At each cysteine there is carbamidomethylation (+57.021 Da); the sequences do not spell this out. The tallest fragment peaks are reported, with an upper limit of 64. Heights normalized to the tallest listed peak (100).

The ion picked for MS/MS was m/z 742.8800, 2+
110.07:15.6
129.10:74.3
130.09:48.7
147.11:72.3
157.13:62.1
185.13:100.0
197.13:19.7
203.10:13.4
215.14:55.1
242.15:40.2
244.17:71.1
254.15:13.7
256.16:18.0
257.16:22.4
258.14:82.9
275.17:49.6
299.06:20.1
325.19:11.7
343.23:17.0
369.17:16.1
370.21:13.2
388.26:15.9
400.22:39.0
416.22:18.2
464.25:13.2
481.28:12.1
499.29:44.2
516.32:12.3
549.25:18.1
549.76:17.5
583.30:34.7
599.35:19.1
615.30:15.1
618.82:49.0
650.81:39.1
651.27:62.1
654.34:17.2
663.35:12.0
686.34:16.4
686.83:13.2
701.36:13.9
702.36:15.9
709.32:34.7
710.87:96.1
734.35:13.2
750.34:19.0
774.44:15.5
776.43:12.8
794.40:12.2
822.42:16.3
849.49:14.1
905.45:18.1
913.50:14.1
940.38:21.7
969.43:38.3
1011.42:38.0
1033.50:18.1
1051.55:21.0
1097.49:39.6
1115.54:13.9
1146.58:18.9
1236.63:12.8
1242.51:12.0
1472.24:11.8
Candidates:
  LAANSDHLM(ox)QIQK [0.99]
Matched intensity: 70%
From protein: Integrator complex subunit 13 (IntS13, Q8QZV7)
Position in protein: 189-201
Neutral mass: 1483.745 Da
What each peak is: y1 +K 147.11, y2 +Q 275.17, y3 +I 388.26, y4 +Q 516.32, y5 +M(ox) 663.35, y6 +L 776.43, y7 +H 913.50, y9 +SD 1115.54, y10(2+) +N 615.30, y11(2+) +A 650.81, y12(2+) +A 686.34, b2 +LA 185.13, b3 +A 256.16, b4 +N 370.21, b7 +SDH 709.32, b8 +L 822.42, b9 +M(ox) 969.43, b10 +Q 1097.49, b10(2+) 549.25, y1-H2O 129.10, y1-NH3 130.09, y2-H2O 257.16, y2-NH3 258.14, y4-NH3 499.29, y5-CH4SO 599.35, y7-CH4SO 849.49, y9-CH4SO 1051.55, y9-NH3(2+) 549.76, y10-CH4SO(2+) 583.30, y11-CH4SO 1236.63, y11-CH4SO(2+) 618.82, y12-CH4SO(2+) 654.34, b9-CH4SO 905.45, b10-CH4SO 1033.50, b11-CH4SO 1146.58, a2 157.13, prec-CH4SO(2+) 710.87, prec-NH3(2+) 734.35, internal-QI 242.15, immonium H 110.07

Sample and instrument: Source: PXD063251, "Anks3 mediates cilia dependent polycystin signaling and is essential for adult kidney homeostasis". The sample is from Mus musculus. Anti-Anks3 immunoprecipitation with Protein G magnetic beads; SDS-PAGE, 75 kDa band excised, in-gel reduction, alkylation and trypsin digestion; nanoACQUITY C18 nanoLC, Orbitrap HCD MS/MS, label-free quantitation, triplicate injections. The digestion used trypsin. Spectra were acquired on Q Exactive Plus.